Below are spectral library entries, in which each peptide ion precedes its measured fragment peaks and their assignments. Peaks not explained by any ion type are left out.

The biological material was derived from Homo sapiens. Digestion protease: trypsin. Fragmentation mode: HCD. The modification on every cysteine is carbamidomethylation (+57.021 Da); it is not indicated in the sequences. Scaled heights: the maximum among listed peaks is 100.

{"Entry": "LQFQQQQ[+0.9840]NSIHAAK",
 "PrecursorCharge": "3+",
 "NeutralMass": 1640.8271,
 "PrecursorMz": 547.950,
 "moz": [242.150,426.246,700.845,869.440,740.406,554.775,276.135,1125.568,225.123,997.501,289.187,251.150,756.361,618.801,218.150,626.362,980.479,1108.535,554.278,389.219,257.124,539.334,223.155,209.104,645.334,618.314,404.192],
 "ab": [100,60,56,54,53,48,45,39,37,35,33,33,31,30,29,27,26,26,25,19,15,14,11,9,9,8,8],
 "ann": ["b_2","y_4","y_12++","y_8","y_7","y_10-NH3++","int(QF)","y_10","b_2-NH3","y_9","y_3","int(IH)","b_6-NH3","y_11-NH3++","y_2","y_6","y_9-NH3","y_10-NH3","y_10-H2O++","b_3","int(QQ)","y_5","int(IH-CO)","int(HA)","b_5","y_11-H2O++","int(QFQ)"]}
Est. probability: 0.95